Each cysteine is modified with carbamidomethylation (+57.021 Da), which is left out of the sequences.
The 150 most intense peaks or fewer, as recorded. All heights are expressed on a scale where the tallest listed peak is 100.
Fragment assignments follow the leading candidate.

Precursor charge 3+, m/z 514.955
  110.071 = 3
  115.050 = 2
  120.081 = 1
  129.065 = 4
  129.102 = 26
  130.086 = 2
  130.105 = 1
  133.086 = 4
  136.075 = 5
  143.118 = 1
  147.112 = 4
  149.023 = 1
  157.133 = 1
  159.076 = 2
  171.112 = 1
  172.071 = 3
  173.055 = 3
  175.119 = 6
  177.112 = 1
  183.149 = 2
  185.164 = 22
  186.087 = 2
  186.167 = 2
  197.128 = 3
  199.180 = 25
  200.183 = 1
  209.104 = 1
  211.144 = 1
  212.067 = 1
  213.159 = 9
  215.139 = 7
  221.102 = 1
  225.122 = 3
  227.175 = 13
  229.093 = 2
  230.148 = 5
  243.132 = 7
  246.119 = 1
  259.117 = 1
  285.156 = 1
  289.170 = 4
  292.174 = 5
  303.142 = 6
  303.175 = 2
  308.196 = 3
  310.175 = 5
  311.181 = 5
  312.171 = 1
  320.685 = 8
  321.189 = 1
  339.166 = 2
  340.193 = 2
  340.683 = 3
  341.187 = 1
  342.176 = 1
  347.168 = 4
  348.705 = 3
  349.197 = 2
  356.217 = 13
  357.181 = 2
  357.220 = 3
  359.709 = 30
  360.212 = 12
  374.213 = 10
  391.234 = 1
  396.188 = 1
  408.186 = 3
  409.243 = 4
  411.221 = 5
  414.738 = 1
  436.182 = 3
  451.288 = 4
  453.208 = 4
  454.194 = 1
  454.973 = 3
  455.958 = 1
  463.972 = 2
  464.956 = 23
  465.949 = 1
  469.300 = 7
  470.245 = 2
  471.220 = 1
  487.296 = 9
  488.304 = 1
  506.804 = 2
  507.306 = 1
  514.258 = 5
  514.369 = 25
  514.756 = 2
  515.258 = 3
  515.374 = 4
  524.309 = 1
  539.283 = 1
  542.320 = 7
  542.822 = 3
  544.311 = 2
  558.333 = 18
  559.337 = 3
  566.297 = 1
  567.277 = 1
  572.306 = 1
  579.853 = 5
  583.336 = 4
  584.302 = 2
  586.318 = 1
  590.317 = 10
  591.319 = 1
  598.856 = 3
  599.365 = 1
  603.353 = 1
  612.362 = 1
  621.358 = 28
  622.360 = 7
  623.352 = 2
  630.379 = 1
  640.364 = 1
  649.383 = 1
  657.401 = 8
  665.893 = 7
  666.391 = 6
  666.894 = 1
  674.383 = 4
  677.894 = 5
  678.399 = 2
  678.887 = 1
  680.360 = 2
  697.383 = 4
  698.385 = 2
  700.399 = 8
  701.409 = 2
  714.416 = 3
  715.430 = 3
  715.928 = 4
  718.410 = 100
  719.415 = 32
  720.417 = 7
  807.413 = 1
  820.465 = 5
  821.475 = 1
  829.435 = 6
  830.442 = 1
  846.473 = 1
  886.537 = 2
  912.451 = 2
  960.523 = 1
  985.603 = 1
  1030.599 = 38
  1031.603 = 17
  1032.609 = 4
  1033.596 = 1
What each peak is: 147.11 y1 +K, 310.18 y2 +Y, 411.22 y3 +T, 524.31 y4 +L, 621.36 y5 +P, 718.41 y6 +P, 359.71 y6++, 846.47 y7 +Q, 227.18 b2 +II, 356.22 b3 +E, 469.30 b4 +L, 640.36 b6 +NG, 697.38 b7 +G, 129.10 y1-H2O, 130.09 y1-NH3, 603.35 y5-H2O, 700.40 y6-H2O, 829.44 y7-NH3, 414.74 y7-H2O++, 451.29 b4-H2O, 680.36 b7-NH3, 199.18 a2, 115.05 internal-GG, 172.07 internal-NG, 183.15 internal-PL-CO, 186.09 internal-GQ, 197.13 internal-LT-H2O, 211.14 internal-PL, 215.14 internal-LT, 225.12 internal-IE-H2O, 229.09 internal-NGG, 243.13 internal-IE, 285.16 internal-LNG, 308.20 internal-PPL, 342.18 internal-LNGG, 409.24 internal-PPLT, 572.31 internal-PPLTY, 136.08 imm(Y), 130.11 y1-H2O 13C, 200.18 a2 13C, 357.22 b3 13C, 360.21 y6++ 13C, 622.36 y5 13C, 698.39 b7 13C, 701.41 y6-H2O 13C, 719.42 y6 13C, 720.42 y6 13C2, 830.44 y7-NH3 13C
Suggested sequence: IIELNGGQPPLTYK - 99%
Elemental formula: C71H115N17O21; Bond coverage: 11 of 13; Stretches of unproven order: N5-G6

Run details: The sample analysed here came from Homo sapiens. Proteins were cut into peptides with trypsin. Dissociation method: HCD.